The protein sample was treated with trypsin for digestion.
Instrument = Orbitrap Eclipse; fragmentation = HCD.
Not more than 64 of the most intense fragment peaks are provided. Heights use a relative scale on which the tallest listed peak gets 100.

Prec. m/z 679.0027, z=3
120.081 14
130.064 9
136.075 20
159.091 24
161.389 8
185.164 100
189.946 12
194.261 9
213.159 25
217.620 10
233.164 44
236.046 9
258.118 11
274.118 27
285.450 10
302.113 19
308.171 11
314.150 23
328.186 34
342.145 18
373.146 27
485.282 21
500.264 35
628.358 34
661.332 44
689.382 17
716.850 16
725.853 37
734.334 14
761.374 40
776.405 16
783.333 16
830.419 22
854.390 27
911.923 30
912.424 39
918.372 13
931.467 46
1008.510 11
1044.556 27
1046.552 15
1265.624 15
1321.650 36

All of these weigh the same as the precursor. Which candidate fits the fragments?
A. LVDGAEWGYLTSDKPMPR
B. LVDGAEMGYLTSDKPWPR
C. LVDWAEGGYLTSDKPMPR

C. Matching the b and y ions to the spectrum gives 9 for A, 4 for B and 12 for C.

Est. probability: 99%
Matched peaks: a2 (185.164); y8 (931.467); y12(2+) (661.332); y14(2+) (761.374); y16(2+) M+1 (912.424); y13(2+) (725.853); y12 (1321.650); y4 (500.264); b3 (328.186); y5 (628.358); y16(2+) (911.923); int(DW-CO) (274.118); y9 (1044.556); b2 (213.159); imm(W) (159.091); y7 (830.419); imm(Y) (136.075); int(DW) (302.113); y13-H2O(2+) (716.850)